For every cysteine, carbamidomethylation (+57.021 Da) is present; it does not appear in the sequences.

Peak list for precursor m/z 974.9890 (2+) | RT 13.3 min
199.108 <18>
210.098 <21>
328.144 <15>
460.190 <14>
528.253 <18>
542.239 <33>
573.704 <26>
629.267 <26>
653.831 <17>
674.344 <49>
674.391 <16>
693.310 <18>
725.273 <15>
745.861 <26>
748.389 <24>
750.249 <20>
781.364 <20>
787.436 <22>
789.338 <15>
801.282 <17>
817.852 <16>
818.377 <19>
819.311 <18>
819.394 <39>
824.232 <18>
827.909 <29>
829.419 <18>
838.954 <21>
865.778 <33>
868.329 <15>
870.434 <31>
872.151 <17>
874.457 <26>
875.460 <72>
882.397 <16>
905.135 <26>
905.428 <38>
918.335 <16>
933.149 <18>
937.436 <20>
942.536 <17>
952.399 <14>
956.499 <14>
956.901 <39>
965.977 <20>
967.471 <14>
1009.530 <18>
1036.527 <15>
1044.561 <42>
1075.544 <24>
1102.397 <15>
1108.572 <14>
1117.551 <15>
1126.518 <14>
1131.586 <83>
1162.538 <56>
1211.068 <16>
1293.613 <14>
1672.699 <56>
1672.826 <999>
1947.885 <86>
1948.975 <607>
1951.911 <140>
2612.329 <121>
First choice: YIPTEDVSGLSLEEQLR
Posterior probability: 0.90
Could also be: nothing close
PTMs: none
Chemical formula: C85H137N21O31
Theoretical neutral mass: 1947.9789 Da
Share of listed intensity explained: 60%
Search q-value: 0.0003
Protein match: Baculoviral IAP repeat-containing protein 2 (Birc2, Q62210)
Position in protein: 541-557
Protein's organism: Mus musculus
Observed mass: 1947.963 Da
Residues whose order the peaks leave open: Y1-I2, P3-V7, G9-L10, E13-R17
Fragment ions:
- int PTEDV, 542.239
- y5, 674.344
- y6, 787.436
- b7, 818.377
- y15-H2O 2+, 827.909
- y7, 874.457
- b8, 905.428
- precursor-H2O 2+, 965.977
- y9, 1044.561
- b10, 1075.544
- y10, 1131.586
- b11, 1162.538
- y15, 1672.826
- precursor, 1948.975

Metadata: The specimen is from Mus musculus. The proteins were cleaved with trypsin. Which instrument? timsTOF Pro.